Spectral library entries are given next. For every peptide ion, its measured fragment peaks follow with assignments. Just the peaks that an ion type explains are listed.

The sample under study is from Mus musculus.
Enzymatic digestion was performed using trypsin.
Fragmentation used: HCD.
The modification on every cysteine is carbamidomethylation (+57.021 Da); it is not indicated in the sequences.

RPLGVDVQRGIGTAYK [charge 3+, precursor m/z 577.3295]
112.087 7 immonium R-NH3
129.103 85 y1-H2O
130.087 76 y1-NH3
136.076 100 immonium Y
147.113 78 y1
155.081 7 int. TA-H2O
173.092 11 int. TA
254.162 4 b2
292.166 6 y2-H2O
310.176 19 y2
511.300 7 b9 2+
523.336 3 b5
531.297 8 b10-NH3 2+
546.811 10 y10 2+
571.656 8 precursor-NH3 3+
621.335 8 b6-NH3
624.865 11 b12 2+
638.362 38 b6
666.381 15 b13-H2O 2+
675.388 22 b13 2+
702.394 9 b14-NH3 2+
710.905 33 b14 2+
778.441 33 y15-H2O 2+
792.436 6 b15 2+
792.937 12 b15 2+ M+1
Probability: 99%

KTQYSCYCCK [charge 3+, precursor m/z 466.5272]
101.072 4 immonium Q
129.103 41 y1-H2O
130.087 13 y1-NH3
133.043 35 immonium C(cam)
136.076 100 immonium Y
147.113 16 y1
212.140 8 b2-H2O
230.114 11 int. TQ
230.150 5 b2
248.070 3 int. SC
264.135 3 int. QY-CO
289.133 7 y2-H2O
290.117 5 y2-NH3
292.129 4 int. QY
296.107 9 int. CY-CO
307.144 35 y2
321.069 8 int. CC
324.102 10 int. CY
340.198 3 b3-H2O
341.182 3 b3-NH3
358.209 11 b3
393.176 4 int. TQY
449.164 5 y3-H2O
450.147 7 y3-NH3
484.133 7 int. CYC
493.277 3 a4
503.260 4 b4-H2O
521.273 8 b4
590.289 5 b5-H2O
608.304 3 b5
630.238 25 y4
773.243 3 y5-NH3
790.268 10 y5
877.300 3 y6
Probability: 99%

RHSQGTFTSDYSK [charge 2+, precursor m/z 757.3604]
110.072 6 immonium H
120.081 23 immonium F
129.102 100 y1-H2O
130.086 33 y1-NH3
136.076 76 immonium Y
147.113 60 y1
216.135 17 y2-H2O
223.108 5 int. YS-CO
234.145 71 y2
251.103 5 int. YS
277.140 7 b2-NH3
294.166 9 b2
304.114 4 int. TSD
334.167 11 b6 2+
379.197 4 y3-H2O
397.208 32 y3
398.695 12 b7-H2O 2+
407.699 4 b7 2+
449.219 14 b8-H2O 2+
458.224 6 b8 2+
512.236 6 y4
550.249 6 b10-H2O 2+
559.255 11 b10 2+
566.279 5 b5
639.332 5 a6
649.313 5 b6-H2O
667.328 16 b6
748.349 6 precursor-H2O 2+
786.399 12 a7
814.397 6 b7
887.444 5 a8
897.433 6 b8-H2O
915.441 4 b8
1099.485 5 b10-H2O
1100.477 6 b10-NH3
1117.500 74 b10
Probability: 90%

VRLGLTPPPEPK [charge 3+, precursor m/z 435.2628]
102.055 15 immonium E
120.081 24 b2-NH3 2+
129.102 78 y1-H2O
130.086 44 y1-NH3
147.113 71 y1
226.155 20 y2-H2O
239.150 26 b2-NH3
244.166 97 y2
256.177 13 b2
284.160 12 y5 2+
324.155 42 int. PPE
332.687 16 y6 2+
355.196 14 y3-H2O
421.208 24 int. PPPE
426.282 34 b4
470.261 33 y4
511.371 55 a5
539.366 53 b5
567.314 100 y5
612.419 29 a6
622.404 29 b6-H2O
640.414 24 b6
664.367 32 y6
Probability: 99%

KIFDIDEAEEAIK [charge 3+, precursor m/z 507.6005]
101.108 6 a1
102.055 61 immonium E
120.081 39 immonium F
129.102 100 y1-H2O
130.087 49 y1-NH3
147.113 75 y1
214.191 6 a2
224.175 8 b2-H2O
242.186 15 b2
260.197 27 y2
312.119 22 int. EAE-H2O
330.130 39 int. EAE
331.234 25 y3
371.243 10 b3-H2O
376.187 13 int. IFD
389.255 11 b3
401.167 19 int. AEEA
442.267 9 y4-H2O
460.277 27 y4
476.287 6 a4
491.213 6 int. FDID
504.282 48 b4
571.309 10 y5-H2O
589.319 29 y5
589.370 10 a5
617.368 13 b5
660.357 30 y6
732.394 17 b6
771.386 9 y7-H2O
789.401 9 y7
861.432 6 b7
Probability: 99%

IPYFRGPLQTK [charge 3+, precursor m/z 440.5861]
101.072 25 immonium Q
120.081 18 immonium F
129.103 100 y1-H2O
130.087 39 y1-NH3
136.076 25 immonium Y
147.113 47 y1
183.150 21 a2
211.145 8 b2
230.150 8 y2-H2O
248.161 25 y2
358.209 11 y3-H2O
359.192 8 y3-NH3
402.893 10 y10 3+
403.227 10 y10 3+ M+1
473.778 13 y8 2+
555.309 30 y9 2+
603.836 16 y10 2+
734.394 9 b6
803.458 12 a7
831.452 16 b7
946.552 8 y8
Probability: 99%